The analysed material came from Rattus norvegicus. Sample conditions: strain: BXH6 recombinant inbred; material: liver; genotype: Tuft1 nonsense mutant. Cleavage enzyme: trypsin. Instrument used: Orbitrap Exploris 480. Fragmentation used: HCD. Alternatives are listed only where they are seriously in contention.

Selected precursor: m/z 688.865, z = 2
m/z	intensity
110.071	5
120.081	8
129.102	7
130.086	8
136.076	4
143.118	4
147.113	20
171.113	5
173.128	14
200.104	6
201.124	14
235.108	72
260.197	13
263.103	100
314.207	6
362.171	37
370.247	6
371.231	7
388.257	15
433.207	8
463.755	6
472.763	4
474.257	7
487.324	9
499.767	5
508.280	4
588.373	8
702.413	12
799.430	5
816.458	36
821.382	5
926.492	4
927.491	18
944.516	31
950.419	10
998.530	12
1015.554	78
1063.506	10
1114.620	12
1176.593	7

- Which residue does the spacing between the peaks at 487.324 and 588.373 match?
  Measured gap 101.049 versus residue mass 101.048: a match to threonine (T).

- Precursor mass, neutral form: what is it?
  Using (m/z − 1.00728) × 2, the mass is 1375.715 Da.

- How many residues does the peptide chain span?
  The peptide is 12 residues long.

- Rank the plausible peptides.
  DFVAQNNTVQIK
Confidence: 99%

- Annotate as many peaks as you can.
  147.113 [y1]; 260.197 [y2]; 388.257 [y3]; 487.324 [y4]; 588.373 [y5]; 702.413 [y6]; 816.458 [y7]; 944.516 [y8]; 472.763 [y8^2]; 1015.554 [y9]; 508.280 [y9^2]; 1114.620 [y10]; 263.103 [b2]; 362.171 [b3]; 433.207 [b4]; 129.102 [y1-H2O]; 130.086 [y1-NH3]; 370.247 [y3-H2O]; 371.231 [y3-NH3]; 799.430 [y7-NH3]; 927.491 [y8-NH3]; 463.755 [y8-H2O^2]; 998.530 [y9-NH3]; 499.767 [y9-NH3^2]; 235.108 [a2]; 143.118 [internal VA-CO]; 171.113 [internal VA]; 173.128 [internal TV-CO]; 200.104 [internal AQ]; 201.124 [internal TV]; 120.081 [imm(F)]

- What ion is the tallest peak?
  m/z 263.103, ion b2, the first 2 residues (DF), charge 1+.

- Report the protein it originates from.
  Protein VAC14 homolog (Vac14, Q80W92), residues 39 to 50.